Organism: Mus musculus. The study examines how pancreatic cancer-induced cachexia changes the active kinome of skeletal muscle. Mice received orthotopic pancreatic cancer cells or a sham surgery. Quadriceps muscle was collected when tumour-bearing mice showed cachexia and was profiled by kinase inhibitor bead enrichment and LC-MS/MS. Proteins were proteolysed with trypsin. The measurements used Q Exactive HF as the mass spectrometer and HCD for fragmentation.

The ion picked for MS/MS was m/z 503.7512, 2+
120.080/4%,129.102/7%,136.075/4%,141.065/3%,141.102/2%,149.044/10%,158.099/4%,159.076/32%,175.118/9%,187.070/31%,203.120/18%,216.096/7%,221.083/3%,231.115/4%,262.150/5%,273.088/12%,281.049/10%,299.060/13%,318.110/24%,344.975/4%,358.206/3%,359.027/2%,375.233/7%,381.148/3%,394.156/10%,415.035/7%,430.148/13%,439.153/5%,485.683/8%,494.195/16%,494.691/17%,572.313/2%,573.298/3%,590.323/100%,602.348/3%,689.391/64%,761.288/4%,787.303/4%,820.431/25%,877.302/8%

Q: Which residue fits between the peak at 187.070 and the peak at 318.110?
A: Observed 131.040, residue mass 131.040, matched to methionine (M).

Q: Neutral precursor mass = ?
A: Neutral mass: 1005.488 Da; formula: (m/z − 1.00728) × 2.

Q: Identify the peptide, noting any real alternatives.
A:
1. DAMVSQLSR (firm, 99%)

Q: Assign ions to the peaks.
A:
ion	m/z
a2	159.08
y1	175.12
b2	187.07
int(MV-CO)	203.12
int(SQ)	216.10
int(MV)	231.12
y2	262.15
b3	318.11
y3-NH3	358.21
y3	375.23
y5-H2O	572.31
y5-NH3	573.30
y5	590.32
y6	689.39
y7	820.43

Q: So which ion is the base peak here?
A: The annotation at m/z 590.323 is y5, which stands for the last 5 residues (SQLSR), charge 1+.

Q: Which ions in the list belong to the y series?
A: y1, y2, y3, y5, y6 and y7.

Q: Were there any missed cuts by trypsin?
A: No.